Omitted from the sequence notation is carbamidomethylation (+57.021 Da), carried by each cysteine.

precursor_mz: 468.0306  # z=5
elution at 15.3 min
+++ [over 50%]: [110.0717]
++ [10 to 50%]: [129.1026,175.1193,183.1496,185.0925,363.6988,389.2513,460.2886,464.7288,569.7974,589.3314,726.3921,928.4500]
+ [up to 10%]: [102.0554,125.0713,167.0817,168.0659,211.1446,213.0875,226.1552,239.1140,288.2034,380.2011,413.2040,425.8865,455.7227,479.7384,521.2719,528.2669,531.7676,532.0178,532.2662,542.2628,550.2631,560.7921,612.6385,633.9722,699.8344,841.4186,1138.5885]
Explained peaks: 102.0554 is immonium E; 110.0717 is immonium H; 175.1193 is y1; 183.1496 is int PI-CO; 185.0925 is a2; 211.1446 is int PI; 213.0875 is b2; 226.1552 is int PK; 239.1140 is int TH; 288.2034 is y2; 363.6988 is y6++; 380.2011 is y10+++; 389.2513 is y3; 413.2040 is int PISD; 425.8865 is y11+++; 455.7227 is y8-H2O++; 460.2886 is y4; 464.7288 is y8++; 521.2719 is y9++; 550.2631 is int PISDH; 560.7921 is y10-H2O++; 569.7974 is y10++; 589.3314 is y5; 726.3921 is y6; 841.4186 is y7; 928.4500 is y8; 1138.5885 is y10
Top candidate: DPPKTHM[Oxidation]THHPISDHEATLR
Confidence in the match: 0.99
Elemental formula: C99H154N32O32S
Calculated mass: 2335.1128 Da
Matched intensity: 83%
Measured neutral mass: 2335.117 Da
Order taken from the database: D1-P2, P3-H9

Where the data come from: The sample material stems from Homo sapiens. Recorded for this sample: strain: EBV-transformed B-lymphoblastoid cell line; material: cells; medium: RPMI with 10% fetal calf serum; extract: HLA-DQ bound peptides, anti-DQ affinity purification and acid elution; method: nano-LC C18, Q Exactive data-dependent acquisition, positive mode. The technique used to fragment the peptides was HCD.